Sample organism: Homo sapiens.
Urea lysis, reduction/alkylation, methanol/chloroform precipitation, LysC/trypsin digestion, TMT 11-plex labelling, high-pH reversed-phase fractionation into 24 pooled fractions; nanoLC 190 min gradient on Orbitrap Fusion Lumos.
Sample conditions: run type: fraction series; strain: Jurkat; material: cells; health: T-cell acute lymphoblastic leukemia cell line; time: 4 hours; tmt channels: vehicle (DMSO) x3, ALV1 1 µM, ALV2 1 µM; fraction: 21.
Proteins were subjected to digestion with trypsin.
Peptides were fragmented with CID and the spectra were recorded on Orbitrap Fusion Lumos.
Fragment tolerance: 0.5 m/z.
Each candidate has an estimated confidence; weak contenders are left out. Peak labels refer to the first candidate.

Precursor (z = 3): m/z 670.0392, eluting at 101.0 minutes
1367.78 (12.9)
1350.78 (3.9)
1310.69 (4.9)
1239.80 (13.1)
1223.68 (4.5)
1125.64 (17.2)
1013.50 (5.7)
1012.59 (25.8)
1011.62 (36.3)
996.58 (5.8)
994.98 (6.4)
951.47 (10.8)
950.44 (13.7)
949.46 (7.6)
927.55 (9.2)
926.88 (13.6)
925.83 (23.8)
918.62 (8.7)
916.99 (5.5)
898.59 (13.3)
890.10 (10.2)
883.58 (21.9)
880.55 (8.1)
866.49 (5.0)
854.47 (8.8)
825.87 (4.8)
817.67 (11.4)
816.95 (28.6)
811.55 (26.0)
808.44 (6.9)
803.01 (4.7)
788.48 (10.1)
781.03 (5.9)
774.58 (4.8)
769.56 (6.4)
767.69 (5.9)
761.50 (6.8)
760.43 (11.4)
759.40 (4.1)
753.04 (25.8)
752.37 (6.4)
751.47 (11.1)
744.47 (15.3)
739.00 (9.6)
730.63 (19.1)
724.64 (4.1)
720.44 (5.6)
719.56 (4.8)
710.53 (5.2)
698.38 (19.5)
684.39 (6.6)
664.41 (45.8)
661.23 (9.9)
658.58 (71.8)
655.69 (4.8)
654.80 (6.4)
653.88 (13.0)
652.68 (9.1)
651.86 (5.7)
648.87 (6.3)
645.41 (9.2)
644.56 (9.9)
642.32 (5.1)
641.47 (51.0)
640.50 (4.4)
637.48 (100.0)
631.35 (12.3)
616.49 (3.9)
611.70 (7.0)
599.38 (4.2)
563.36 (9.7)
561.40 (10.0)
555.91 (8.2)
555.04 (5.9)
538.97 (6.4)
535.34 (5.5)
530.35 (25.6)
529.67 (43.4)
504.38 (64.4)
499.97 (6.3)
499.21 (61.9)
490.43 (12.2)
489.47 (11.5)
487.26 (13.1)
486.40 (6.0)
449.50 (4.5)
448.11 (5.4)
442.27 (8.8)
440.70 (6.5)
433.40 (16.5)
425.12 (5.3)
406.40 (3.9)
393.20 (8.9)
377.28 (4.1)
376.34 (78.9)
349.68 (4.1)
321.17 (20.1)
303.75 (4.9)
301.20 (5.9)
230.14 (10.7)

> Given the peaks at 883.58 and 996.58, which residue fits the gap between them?
A residue mass of 113.08, that of leucine or isoleucine (L/I), matches the observed gap of 113.00.

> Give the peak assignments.
376.34 = y1+ +K(tmt), 504.38 = y2+ +Q, 641.47 = y3+ +H, 769.56 = y4+ +Q, 883.58 = y5+ +N, 442.27 = y5++, 996.58 = y6+ +L, 499.21 = y6++, 555.91 = y7++ +N, 599.38 = y8++ +S, 781.03 = y11++ +SYL, 854.47 = y12++ +F, 301.20 = b1+ +(tmt)-A, 535.34 = b3+ +FS, 698.38 = b4+ +Y, 811.55 = b5+ +L, 898.59 = b6+ +S, 1125.64 = b8+ +NL, 563.36 = b8++, 1239.80 = b9+ +N, 1367.78 = b10+ +Q, 684.39 = b10++, 753.04 = b11++ +H, 816.95 = b12++ +Q, 486.40 = y2-H2O+, 751.47 = y4-H2O+, 866.49 = y5-NH3+, 880.55 = b6-H2O+, 1350.78 = b10-NH3+, 664.41 = prec-H2O+++, 377.28 = y1+ M+1, 642.32 = y3+ M+1, 752.37 = y4-H2O+ M+1

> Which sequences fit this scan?
  (tmt)-AFSYLSNLNQHQK(tmt) (99%)

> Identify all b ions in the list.
b1, b3, b4, b5, b6, b8, b9, b10, b11 and b12.

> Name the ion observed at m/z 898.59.
That peak, m/z 898.59, is b6+: the first 6 residues (AFSYLS), charge 1+.

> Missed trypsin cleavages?
None were missed.